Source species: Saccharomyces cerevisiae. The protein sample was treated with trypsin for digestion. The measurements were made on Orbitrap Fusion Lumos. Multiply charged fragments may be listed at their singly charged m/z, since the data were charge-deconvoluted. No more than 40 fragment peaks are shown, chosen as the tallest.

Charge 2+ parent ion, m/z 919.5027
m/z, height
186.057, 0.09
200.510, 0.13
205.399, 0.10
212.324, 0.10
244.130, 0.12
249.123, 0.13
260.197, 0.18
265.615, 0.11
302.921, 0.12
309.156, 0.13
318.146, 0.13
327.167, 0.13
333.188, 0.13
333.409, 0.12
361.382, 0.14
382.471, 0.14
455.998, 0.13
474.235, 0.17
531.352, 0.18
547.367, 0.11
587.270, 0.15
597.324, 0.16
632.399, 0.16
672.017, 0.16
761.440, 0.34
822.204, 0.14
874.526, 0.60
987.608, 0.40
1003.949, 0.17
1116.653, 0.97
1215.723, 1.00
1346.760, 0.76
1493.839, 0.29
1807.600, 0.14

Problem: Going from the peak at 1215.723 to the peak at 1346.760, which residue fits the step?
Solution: The residue matching the gap of 131.037 is methionine (M), residue mass 131.040.

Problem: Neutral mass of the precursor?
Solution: 1836.991 Da = 2 × (m/z − 1.00728).

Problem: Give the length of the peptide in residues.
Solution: The peptide has 17 residues.

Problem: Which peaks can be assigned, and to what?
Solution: 260.197 -> y2, 531.352 -> y5, 632.399 -> y6, 761.440 -> y7, 874.526 -> y8, 987.608 -> y9, 1116.653 -> y10, 1215.723 -> y11, 1346.760 -> y12, 1493.839 -> y13, 244.130 -> b3, 327.167 -> b4-H2O, 474.235 -> b5-H2O, 249.123 -> int TF

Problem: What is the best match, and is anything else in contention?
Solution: GVSTFMVEILETASILK
Confidence: firm

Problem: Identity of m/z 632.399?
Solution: The annotation at m/z 632.399 is y6, which stands for the last 6 residues (TASILK), charge 1+.

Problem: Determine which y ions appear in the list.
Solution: y2, y5, y6, y7, y8, y9, y10, y11, y12 and y13.

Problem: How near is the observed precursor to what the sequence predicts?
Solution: From the calculated m/z, 919.5026, an error of +0.1 ppm follows.